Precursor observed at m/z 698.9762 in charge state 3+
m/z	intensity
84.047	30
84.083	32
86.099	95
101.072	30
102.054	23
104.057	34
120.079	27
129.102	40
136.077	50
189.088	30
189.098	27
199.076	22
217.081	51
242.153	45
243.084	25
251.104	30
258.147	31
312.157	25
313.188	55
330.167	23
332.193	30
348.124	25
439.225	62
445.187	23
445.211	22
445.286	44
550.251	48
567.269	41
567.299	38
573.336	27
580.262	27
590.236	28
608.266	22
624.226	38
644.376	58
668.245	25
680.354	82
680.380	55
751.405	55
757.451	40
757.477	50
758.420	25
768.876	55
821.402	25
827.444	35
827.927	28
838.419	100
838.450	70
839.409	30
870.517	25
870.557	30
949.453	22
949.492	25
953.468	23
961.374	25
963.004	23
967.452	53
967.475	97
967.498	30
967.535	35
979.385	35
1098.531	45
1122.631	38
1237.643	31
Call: DTLDYSSNTMESALQYEK
Confidence: 99%
PTMs: none | Chemical formula: C88H135N21O36S | Matched intensity: 51% | Organism: Homo sapiens
Ions assigned:
84.047	30	n/a
84.083	32	n/a
86.099	95	imm. L/I
101.072	30	imm. Q
102.054	23	imm. E
104.057	34	n/a
120.079	27	n/a
129.102	40	y1-H2O+
136.077	50	imm. Y
189.088	30	a2+
189.098	27	n/a
199.076	22	n/a
217.081	51	b2+
242.153	45	internal LQ
243.084	25	n/a
251.104	30	internal YS
258.147	31	y2-H2O+
312.157	25	b3-H2O+
313.188	55	internal ALQ
330.167	23	b3+
332.193	30	n/a
348.124	25	internal MES
439.225	62	y3+
445.187	23	b4+
445.211	22	n/a
445.286	44	n/a
550.251	48	y4-NH3+
567.269	41	y4+
567.299	38	n/a
573.336	27	n/a
580.262	27	a5+
590.236	28	b5-H2O+
608.266	22	b5+
624.226	38	n/a
644.376	58	n/a
668.245	25	n/a
680.354	82	y5+
680.380	55	n/a
751.405	55	y6+
757.451	40	n/a
757.477	50	n/a
758.420	25	n/a
768.876	55	n/a
821.402	25	y7-NH3+
827.444	35	n/a
827.927	28	n/a
838.419	100	y7+
838.450	70	n/a
839.409	30	n/a
870.517	25	n/a
870.557	30	n/a
949.453	22	y8-H2O+
949.492	25	n/a
953.468	23	n/a
961.374	25	n/a
963.004	23	n/a
967.452	53	n/a
967.475	97	y8+
967.498	30	n/a
967.535	35	n/a
979.385	35	b9-H2O+
1098.531	45	y9+
1122.631	38	n/a
1237.643	31	n/a

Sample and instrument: The sample derives from Homo sapiens. Sample details: material: induced pluripotent stem cells; strain: 32R1-P32. Digestion was done with trypsin. Instrument = TripleTOF 5600.